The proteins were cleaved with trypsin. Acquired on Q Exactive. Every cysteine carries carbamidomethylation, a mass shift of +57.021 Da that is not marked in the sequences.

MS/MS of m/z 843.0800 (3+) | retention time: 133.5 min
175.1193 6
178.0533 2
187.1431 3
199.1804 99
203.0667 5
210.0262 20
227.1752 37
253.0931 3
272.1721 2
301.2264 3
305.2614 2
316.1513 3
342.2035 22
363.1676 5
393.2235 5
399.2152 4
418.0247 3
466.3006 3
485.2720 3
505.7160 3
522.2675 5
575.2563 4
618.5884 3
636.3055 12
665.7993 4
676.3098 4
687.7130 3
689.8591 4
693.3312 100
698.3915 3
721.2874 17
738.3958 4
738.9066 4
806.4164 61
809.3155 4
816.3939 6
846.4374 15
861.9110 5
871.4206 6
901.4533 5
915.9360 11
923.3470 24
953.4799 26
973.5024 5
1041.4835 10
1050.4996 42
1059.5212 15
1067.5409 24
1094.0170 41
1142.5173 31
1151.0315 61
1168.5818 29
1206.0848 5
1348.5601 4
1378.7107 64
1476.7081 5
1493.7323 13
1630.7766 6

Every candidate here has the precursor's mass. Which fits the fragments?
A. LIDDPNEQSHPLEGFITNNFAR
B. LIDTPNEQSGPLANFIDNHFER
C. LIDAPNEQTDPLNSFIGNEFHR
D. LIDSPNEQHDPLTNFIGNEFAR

Answer: D
Count of matched b and y ions: 9 for A, 4 for B, 4 for C and 17 for D.

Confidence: 0.99
What each peak is: y1 175.12 | y3 393.22 | y4 522.27 | y5 636.31 | y6 693.33 | y7 806.42 | y8 953.48 | y9 1067.54 | y10 1168.58 | y12 1378.71 | y12++ 689.86 | y13 1493.73 | y14 1630.78 | y20++ 1151.03 | b2 227.18 | b3 342.20 | b10++ 575.26 | y6-NH3 676.31 | y9-NH3 1050.50 | y13-NH3 1476.71 | y15-NH3++ 871.42 | y18-NH3++ 1041.48 | y20-NH3++ 1142.52 | a2 199.18 | internal DS 203.07 | internal HD 253.09 | internal IDS 316.15 | internal TNF 363.17 | internal PNEQHD 721.29